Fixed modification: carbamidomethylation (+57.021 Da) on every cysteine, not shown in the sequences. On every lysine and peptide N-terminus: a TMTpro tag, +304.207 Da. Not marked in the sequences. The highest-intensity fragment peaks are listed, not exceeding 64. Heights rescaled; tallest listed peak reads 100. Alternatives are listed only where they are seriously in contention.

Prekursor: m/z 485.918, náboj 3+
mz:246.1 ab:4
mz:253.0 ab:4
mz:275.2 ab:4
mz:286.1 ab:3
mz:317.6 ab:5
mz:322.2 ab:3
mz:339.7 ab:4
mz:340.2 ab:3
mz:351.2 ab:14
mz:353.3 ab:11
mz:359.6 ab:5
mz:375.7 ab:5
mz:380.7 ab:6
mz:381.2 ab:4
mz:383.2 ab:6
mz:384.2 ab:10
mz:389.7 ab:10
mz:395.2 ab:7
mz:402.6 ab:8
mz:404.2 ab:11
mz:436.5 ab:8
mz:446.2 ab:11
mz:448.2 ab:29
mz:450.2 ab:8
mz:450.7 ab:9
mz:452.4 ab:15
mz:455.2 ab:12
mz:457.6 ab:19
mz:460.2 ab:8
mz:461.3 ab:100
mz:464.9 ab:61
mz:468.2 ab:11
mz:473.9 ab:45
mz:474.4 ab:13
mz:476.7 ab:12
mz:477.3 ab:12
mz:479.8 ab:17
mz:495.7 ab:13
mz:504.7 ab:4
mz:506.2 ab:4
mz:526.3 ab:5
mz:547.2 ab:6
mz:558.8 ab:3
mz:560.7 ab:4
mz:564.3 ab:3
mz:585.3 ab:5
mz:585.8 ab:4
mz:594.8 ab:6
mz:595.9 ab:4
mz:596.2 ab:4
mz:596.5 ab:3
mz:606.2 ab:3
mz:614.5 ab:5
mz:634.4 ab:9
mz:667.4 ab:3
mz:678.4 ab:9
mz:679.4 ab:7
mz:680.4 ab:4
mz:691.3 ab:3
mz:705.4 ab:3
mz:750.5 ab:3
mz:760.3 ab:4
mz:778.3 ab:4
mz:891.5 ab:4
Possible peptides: {"FPESGSVDGTR": 0.90}
Mods: only the fixed ones | Share of listed intensity explained: 14% | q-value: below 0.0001 | Organism: Streptomyces formicae | Residues whose order the peaks leave open: P2-E3, D8-R11
Peak labels:
mz:246.1 ab:4 [?]
mz:253.0 ab:4 [?]
mz:275.2 ab:4 [?]
mz:286.1 ab:3 [?]
mz:317.6 ab:5 [?]
mz:322.2 ab:3 [?]
mz:339.7 ab:4 [?]
mz:340.2 ab:3 [?]
mz:351.2 ab:14 [?]
mz:353.3 ab:11 [?]
mz:359.6 ab:5 [?]
mz:375.7 ab:5 [?]
mz:380.7 ab:6 [?]
mz:381.2 ab:4 [?]
mz:383.2 ab:6 [?]
mz:384.2 ab:10 [?]
mz:389.7 ab:10 [y8^2]
mz:395.2 ab:7 [?]
mz:402.6 ab:8 [?]
mz:404.2 ab:11 [?]
mz:436.5 ab:8 [?]
mz:446.2 ab:11 [?]
mz:448.2 ab:29 [y4]
mz:450.2 ab:8 [?]
mz:450.7 ab:9 [?]
mz:452.4 ab:15 [b1]
mz:455.2 ab:12 [b6^2]
mz:457.6 ab:19 [?]
mz:460.2 ab:8 [?]
mz:461.3 ab:100 [?]
mz:464.9 ab:61 [?]
mz:468.2 ab:11 [?]
mz:473.9 ab:45 [?]
mz:474.4 ab:13 [?]
mz:476.7 ab:12 [?]
mz:477.3 ab:12 [?]
mz:479.8 ab:17 [?]
mz:495.7 ab:13 [?]
mz:504.7 ab:4 [?]
mz:506.2 ab:4 [?]
mz:526.3 ab:5 [?]
mz:547.2 ab:6 [y5]
mz:558.8 ab:3 [?]
mz:560.7 ab:4 [?]
mz:564.3 ab:3 [?]
mz:585.3 ab:5 [?]
mz:585.8 ab:4 [?]
mz:594.8 ab:6 [?]
mz:595.9 ab:4 [?]
mz:596.2 ab:4 [?]
mz:596.5 ab:3 [?]
mz:606.2 ab:3 [?]
mz:614.5 ab:5 [?]
mz:634.4 ab:9 [y6]
mz:667.4 ab:3 [?]
mz:678.4 ab:9 [b3]
mz:679.4 ab:7 [?]
mz:680.4 ab:4 [?]
mz:691.3 ab:3 [y7]
mz:705.4 ab:3 [?]
mz:750.5 ab:3 [?]
mz:760.3 ab:4 [?]
mz:778.3 ab:4 [?]
mz:891.5 ab:4 [?]

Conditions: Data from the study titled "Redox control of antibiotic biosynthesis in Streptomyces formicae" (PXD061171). Biological source: Streptomyces formicae. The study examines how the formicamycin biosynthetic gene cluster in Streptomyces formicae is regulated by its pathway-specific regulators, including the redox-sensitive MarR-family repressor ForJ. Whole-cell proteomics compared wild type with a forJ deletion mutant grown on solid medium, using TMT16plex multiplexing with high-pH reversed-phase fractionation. Experimental condition: material: whole-cell biomass; medium: SFM agar; time: 5 days growth. Digested with trypsin. The fragmentation method was CID, and the measurements were made on Orbitrap Eclipse. Low-resolution MS/MS; allow 0.5 m/z on fragment masses.